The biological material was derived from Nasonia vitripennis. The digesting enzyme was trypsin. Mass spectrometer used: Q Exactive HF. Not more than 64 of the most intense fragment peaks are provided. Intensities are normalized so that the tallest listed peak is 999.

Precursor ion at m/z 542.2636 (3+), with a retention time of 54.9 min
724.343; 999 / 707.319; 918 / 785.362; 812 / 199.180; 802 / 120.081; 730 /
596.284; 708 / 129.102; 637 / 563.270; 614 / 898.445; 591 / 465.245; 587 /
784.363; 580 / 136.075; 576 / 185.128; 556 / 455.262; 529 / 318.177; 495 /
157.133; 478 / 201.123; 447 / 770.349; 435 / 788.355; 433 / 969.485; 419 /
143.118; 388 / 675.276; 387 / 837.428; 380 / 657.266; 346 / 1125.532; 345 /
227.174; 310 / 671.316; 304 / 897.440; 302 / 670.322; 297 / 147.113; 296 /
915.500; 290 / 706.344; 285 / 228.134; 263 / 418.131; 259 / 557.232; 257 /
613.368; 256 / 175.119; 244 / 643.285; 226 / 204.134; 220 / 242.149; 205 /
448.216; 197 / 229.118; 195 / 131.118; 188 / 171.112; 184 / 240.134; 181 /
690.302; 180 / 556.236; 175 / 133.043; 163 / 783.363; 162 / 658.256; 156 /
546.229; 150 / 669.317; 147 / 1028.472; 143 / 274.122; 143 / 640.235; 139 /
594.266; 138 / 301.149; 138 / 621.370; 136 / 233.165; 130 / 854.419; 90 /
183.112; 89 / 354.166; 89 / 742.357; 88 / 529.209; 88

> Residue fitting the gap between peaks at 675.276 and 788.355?
The observed gap, 113.079, agrees with the residue mass of leucine or isoleucine (L/I), 113.084.

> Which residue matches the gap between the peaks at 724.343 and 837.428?
It works out to 113.085, which fits leucine or isoleucine (L/I) (residue mass 113.084).

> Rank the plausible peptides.
  EKC[+57.0215]EQIIQMFNGK [almost certain]

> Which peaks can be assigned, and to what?
120.08 imm. F
129.10 y1-18
133.04 imm. C(cam)
147.11 y1
204.13 y2
240.13 b2-18
301.15 y3-17
318.18 y3
354.17 y6-17(2+)
448.22 y4-17
465.25 y4
529.21 b4-18
596.28 y5
657.27 b5-18
658.26 b5-17
675.28 b5
707.32 y6-17
724.34 y6
770.35 b6-18
788.36 b6
837.43 y7

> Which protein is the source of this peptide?
Protein alan shepard (A0A7M7Q1M2), residues 390 to 402; it is shared, with other genes numbering 36.

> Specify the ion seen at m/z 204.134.
You are looking at y2 at m/z 204.134, which corresponds to the last 2 residues (GK), charge 1+.